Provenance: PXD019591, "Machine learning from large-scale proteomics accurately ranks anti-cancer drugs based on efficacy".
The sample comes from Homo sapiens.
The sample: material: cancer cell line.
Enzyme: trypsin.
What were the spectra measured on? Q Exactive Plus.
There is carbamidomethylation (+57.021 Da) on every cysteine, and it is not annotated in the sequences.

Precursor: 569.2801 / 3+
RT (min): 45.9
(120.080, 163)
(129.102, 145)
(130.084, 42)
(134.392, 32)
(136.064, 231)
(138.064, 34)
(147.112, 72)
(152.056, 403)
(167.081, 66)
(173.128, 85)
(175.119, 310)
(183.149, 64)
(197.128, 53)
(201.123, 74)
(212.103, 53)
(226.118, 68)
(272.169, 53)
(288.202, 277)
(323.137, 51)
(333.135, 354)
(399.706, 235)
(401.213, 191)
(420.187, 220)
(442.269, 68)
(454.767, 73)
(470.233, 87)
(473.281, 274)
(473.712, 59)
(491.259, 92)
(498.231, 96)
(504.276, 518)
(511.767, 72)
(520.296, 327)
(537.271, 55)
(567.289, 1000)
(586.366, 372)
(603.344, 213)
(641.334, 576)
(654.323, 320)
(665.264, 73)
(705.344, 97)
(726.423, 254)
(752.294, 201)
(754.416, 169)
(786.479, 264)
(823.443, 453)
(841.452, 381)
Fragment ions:
175.12: y_1 +R
401.21: y_3 +PE
665.26: y_5 +PS(ph)
333.14: y_5++
752.29: y_6 +S
641.33: b_7
754.42: b_8 +L
841.45: b_9 +S
470.23: y_4-H3PO4
654.32: y_6-H3PO4
567.29: b_6-NH3
823.44: b_9-H2O
726.42: a_8
173.13: int(LS-CO)
201.12: int(LS)
Proposed peptide: ARGEIGGLSLSPS(ph)PER
Reliability: 99%
Formula: C68H117N22O27P; Error: -0.7 ppm; Taxon: Homo sapiens; Neutral mass: 1704.818 Da; Stretches of unproven order: A1-G7, P12-S13, P14-E15